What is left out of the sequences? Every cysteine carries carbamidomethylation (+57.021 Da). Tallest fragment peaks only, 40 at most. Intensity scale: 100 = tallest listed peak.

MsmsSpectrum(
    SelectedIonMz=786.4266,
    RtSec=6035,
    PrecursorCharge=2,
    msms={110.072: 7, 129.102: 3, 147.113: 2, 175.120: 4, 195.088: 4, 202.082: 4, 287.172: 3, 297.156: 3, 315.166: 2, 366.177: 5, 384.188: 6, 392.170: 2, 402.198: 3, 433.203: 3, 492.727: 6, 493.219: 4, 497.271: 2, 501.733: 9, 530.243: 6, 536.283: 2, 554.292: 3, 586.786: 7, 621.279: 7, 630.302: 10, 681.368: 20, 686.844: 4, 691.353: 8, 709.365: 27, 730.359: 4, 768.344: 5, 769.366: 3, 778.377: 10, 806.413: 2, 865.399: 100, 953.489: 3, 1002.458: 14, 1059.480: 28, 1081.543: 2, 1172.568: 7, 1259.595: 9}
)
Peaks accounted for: 147.113 y1, 129.102 y1-H2O
Peptide: NNGKEDLIWEILK
Reliability: 0.60
Alternative assignments: anything else, 0.40

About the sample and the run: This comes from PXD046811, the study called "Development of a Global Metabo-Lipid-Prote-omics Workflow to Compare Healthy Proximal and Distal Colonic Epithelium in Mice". Organism of origin: Mus musculus. Digestion was done with trypsin. How were the spectra acquired? On Q Exactive HF-X, using HCD.